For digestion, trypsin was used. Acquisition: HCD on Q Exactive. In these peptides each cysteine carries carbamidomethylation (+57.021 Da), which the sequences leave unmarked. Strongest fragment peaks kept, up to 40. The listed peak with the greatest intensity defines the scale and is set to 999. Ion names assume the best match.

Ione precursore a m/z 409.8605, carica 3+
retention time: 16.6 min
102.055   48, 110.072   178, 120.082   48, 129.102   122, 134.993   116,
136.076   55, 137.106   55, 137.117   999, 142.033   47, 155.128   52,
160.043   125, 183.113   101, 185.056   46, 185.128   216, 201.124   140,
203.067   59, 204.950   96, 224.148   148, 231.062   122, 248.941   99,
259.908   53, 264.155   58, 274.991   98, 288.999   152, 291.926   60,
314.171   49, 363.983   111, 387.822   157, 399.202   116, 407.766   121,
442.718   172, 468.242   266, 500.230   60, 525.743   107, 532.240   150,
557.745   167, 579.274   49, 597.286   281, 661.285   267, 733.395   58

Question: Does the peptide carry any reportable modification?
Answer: The answer is yes: a heavy SILAC label on K5, oxidation on M8 and a heavy SILAC label on R10.

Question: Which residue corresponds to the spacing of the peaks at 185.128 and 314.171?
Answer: Taking the difference yields 129.043, in agreement with glutamate (E), residue mass 129.043.

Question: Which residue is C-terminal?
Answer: The residue is arginine (R).

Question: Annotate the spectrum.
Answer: y1 at 185.128 | y2 at 314.171 | y4 at 532.240 | y5 at 661.285 | y6++ at 399.202 | y7++ at 442.718 | y8++ at 500.230 | y9++ at 557.745 | y4-CH4SO at 468.242 | y5-CH4SO at 597.286 | y6-CH4SO at 733.395 | y9-CH4SO++ at 525.743 | a2 at 201.124 | immonium E at 102.055

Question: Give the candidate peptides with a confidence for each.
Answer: IDDSK[+8.0142]EAM[+15.9949]ER[+10.0083]
Conf.: 0.99

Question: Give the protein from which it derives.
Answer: Transformer-2 protein homolog alpha (TRA2A, Q13595, Homo sapiens), residues 170 to 179.